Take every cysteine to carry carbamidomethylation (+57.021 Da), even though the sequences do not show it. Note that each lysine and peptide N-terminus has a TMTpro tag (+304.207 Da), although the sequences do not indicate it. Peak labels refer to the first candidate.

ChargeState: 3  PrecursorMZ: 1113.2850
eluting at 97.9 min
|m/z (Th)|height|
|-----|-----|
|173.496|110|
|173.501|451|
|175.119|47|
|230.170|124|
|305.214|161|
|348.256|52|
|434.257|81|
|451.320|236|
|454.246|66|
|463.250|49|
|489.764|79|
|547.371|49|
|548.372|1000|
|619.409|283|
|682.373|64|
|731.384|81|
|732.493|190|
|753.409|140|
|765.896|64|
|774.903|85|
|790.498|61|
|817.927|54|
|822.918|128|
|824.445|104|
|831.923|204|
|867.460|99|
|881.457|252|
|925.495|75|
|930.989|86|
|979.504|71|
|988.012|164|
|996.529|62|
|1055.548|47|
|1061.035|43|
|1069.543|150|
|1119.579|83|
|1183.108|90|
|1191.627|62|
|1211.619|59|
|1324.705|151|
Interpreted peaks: y1 +K (451.320), y2 +P (548.372), y3 +A (619.409), y4 +L (732.493), b1 +E (434.257), b3 +TF (682.373), b4 +A (753.409), b5 +A (824.445), b6 +T (925.495), b7 +A (996.529), b9 +SQ (1211.619), b10 +L (1324.705), b11^2 +H (731.384), b12^2 +S (774.903), b13^2 +N (831.923), b14^2 +V (881.457), b15^2 +V (930.989), b16^2 +N (988.012), b17^2 +Y (1069.543), b19^2 +VQ (1183.108), b12-H2O^2 (765.896), b13-H2O^2 (822.918), b16-NH3^2 (979.504), b17-NH3^2 (1061.035), cleaved tag (305.214)
Hits:
* ETFAATASQLHSNVVNYVQQILAPK - very strong, 99%
Modified residues: only the fixed ones
Elemental formula: C138[13C]14H243N35[15N]4O44
Calculated monoisotopic mass: 3336.8327 Da
Precursor error: +0.1 ppm
Explained intensity: 74%
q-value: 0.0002
Neutral mass: 3336.833 Da

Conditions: Sampled organism(s): Rattus norvegicus. Sample details: material: whole brain. Protein digestion was performed with trypsin. The mass spectrometer used was Orbitrap Fusion, with HCD as the fragmentation method.